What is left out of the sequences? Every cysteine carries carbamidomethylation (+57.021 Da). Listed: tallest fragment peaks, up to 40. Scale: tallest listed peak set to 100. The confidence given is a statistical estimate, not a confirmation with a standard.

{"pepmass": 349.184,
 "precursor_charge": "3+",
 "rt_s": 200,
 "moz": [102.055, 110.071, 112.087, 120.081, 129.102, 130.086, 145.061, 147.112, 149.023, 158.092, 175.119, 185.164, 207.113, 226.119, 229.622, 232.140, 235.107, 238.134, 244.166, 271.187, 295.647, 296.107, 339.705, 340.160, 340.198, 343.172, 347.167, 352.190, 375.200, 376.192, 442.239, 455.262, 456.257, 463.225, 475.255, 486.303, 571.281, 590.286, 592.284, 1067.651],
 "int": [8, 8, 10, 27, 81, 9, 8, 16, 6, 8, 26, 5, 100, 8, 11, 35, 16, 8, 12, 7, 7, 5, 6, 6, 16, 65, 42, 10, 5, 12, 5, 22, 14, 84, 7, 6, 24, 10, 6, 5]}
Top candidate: RADLDKDGR
Confidence: 0.99
Modifications: none | Chemical formula: C41H72N16O16 | Bonds covered: 6 of 8 | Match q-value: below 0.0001 | Precursor neutral mass: 1044.530 Da
Ions assigned:
112.087: immonium R-NH3
158.092: y1-NH3
175.119: y1
229.622: y4-NH3++
232.140: y2
238.134: y4++
295.647: y5++
343.172: b3
347.167: y3
352.190: y6++
456.257: b4
475.255: y4
571.281: b5
590.286: y5

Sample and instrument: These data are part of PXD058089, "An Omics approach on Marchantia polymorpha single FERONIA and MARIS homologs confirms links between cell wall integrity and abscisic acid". Source organism: Marchantia polymorpha. Sample details: run type: fraction series; material: thallus with rhizoids; pooled conditions: Tak-1, Tak-2, Mpfer-1, Mpmri-1; extract: strong cation exchange fractionation; fraction: SCX fraction 8. Cleavage enzyme: trypsin. Instrument used: Q Exactive Plus. Fragmentation used: HCD.